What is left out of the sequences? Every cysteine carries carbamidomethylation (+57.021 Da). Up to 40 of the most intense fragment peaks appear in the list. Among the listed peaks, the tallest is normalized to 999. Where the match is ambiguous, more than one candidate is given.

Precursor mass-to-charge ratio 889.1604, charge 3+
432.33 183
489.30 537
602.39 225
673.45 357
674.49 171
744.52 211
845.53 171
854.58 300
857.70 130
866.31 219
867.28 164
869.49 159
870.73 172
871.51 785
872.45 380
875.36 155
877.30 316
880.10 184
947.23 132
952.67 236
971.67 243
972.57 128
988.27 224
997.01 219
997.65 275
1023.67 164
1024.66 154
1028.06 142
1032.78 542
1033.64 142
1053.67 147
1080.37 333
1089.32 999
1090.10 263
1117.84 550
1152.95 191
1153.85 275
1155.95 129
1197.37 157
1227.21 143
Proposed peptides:
- IIGCTHITAQTAVLVETLAALGASVR - 90%
Calculated monoisotopic mass: 2664.4633 Da
Cleavages seen: 7 of 25
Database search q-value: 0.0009
Precursor neutral mass: 2664.459 Da
Fragment assignments: {"y4": 432.33, "y5": 489.30, "y6": 602.39, "y7": 673.45, "y8": 744.52, "y9": 857.70, "b16²⁺": 854.58, "b19²⁺": 997.01, "b20²⁺": 1032.78, "b21²⁺": 1089.32, "b22²⁺": 1117.84, "b18-H2O²⁺": 952.67, "b19-H2O²⁺": 988.27, "b20-H2O²⁺": 1023.67, "b21-H2O²⁺": 1080.37, "b16-H2O²⁺ or y25-H2O³⁺": 845.53, "y7 13C": 674.49}

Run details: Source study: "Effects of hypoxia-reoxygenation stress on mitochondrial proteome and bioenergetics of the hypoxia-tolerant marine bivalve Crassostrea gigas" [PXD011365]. The specimen is from Magallana gigas. Sample details: material: gill mitochondria; extract: phosphoprotein-enriched mitochondrial proteins. The peptides result from digestion with trypsin. Fragment m/z values are accurate only to about 0.5.